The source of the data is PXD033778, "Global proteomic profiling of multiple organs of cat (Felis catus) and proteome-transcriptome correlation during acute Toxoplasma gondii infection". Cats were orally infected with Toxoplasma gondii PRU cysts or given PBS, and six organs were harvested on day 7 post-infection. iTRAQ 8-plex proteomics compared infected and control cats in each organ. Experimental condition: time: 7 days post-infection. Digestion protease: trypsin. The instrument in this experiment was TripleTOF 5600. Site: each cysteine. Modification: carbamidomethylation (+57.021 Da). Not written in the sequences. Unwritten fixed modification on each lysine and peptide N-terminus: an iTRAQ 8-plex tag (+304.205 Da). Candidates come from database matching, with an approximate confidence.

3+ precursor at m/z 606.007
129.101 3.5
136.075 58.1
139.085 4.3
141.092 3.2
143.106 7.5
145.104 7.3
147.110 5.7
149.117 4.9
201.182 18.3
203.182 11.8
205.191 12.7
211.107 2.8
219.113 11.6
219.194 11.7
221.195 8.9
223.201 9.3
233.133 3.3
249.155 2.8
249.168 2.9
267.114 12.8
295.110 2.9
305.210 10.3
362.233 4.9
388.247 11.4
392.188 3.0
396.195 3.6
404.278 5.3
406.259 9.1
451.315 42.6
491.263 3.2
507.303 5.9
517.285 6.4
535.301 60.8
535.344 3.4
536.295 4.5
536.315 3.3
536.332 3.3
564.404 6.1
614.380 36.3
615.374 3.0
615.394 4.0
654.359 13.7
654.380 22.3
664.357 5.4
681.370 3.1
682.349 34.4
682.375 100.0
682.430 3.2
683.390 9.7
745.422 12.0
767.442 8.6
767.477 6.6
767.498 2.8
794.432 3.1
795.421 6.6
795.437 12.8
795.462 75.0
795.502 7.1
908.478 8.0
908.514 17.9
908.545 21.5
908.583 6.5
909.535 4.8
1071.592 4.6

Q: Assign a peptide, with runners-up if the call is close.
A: TEFIIYMYK
Confidence: 0.99
Lower-ranked matches: none

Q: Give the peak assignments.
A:
b3 682.375
b4 795.462
b2 535.301
Y immonium 136.075
y1 451.315
y2 614.380
a3 654.380
b5 908.545
p^2 908.514
internal-YM-28 267.114
y3 745.422
cleaved tag 305.210
b1 406.259
y4 908.478
b2-18 517.285
a2 507.303
b3-18 664.357
b6 1071.592
internal-YM 295.110

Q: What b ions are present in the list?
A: b1, b2, b3, b4, b5 and b6.

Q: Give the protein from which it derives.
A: Interleukin-18 (IL18, Q95M33), residues 80 to 88.

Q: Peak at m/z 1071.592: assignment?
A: The signal at m/z 1071.592 corresponds to b6, namely the first 6 residues (TEFIIY), charge 1+.

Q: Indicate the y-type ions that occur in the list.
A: y1, y2, y3 and y4.